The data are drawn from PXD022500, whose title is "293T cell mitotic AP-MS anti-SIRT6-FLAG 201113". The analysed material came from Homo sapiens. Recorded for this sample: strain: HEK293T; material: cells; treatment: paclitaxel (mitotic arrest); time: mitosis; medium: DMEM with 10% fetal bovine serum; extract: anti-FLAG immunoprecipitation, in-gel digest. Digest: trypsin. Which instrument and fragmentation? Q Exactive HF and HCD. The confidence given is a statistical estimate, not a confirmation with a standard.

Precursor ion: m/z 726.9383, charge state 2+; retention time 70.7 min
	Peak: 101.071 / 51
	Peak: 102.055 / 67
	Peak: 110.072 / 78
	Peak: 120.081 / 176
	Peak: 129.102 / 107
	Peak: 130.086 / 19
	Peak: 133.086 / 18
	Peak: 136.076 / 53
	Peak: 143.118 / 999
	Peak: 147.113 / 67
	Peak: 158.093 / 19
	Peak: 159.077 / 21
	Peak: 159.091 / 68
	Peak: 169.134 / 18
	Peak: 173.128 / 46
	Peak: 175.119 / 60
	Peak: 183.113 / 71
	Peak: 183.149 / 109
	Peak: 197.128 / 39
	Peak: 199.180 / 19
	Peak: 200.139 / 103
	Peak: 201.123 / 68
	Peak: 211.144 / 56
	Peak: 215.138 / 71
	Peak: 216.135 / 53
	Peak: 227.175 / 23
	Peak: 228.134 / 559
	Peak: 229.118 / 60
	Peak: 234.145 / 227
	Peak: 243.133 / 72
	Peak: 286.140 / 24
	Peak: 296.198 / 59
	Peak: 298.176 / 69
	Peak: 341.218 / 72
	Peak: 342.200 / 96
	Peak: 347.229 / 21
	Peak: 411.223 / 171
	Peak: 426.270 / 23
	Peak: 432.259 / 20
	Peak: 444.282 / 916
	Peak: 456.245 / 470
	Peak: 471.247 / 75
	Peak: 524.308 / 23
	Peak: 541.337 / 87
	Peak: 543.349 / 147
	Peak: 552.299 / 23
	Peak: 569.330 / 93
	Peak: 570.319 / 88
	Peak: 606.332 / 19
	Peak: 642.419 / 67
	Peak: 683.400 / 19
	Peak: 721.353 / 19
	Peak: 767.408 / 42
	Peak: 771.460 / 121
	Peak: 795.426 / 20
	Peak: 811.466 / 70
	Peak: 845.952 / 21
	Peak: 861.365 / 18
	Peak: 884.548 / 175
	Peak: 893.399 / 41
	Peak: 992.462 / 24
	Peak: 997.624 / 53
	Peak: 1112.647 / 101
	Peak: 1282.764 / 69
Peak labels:
147.113 y1
234.145 y2
347.229 y3
444.282 y4
543.349 y5
642.419 y6
771.460 y7
884.548 y8
997.624 y9
1112.647 y10
1282.764 y12
228.134 b2
341.218 b3
456.245 b4
569.330 b5
129.102 y1-H2O
130.086 y1-NH3
216.135 y2-H2O
426.270 y4-H2O
143.118 a1
200.139 a2
541.337 a5
169.134 internal VP-CO
173.128 internal IS-CO
183.113 internal IS-H2O
183.149 internal PI-CO
197.128 internal VP
199.180 internal IL-CO
201.123 internal IS
211.144 internal PI
215.138 internal LE-CO
227.175 internal IL
229.118 internal LD
243.133 internal LE
286.140 internal GLD
296.198 internal VVP
298.176 internal PIS
342.200 internal LDI
471.247 internal DILE
102.055 immonium E
First choice: [+57.0215]-LGLDILEVVPISK
ID confidence: 90%
Chemical formula: C67H117N15O20
Calculated mass: 1451.8599 Da
Mass error: +1.5 ppm
From protein: Probable ATP-dependent RNA helicase DHX40 (DHX40, Q8IX18)
Position in protein: 375-387
Protein's organism: Homo sapiens
Observed mass: 1451.862 Da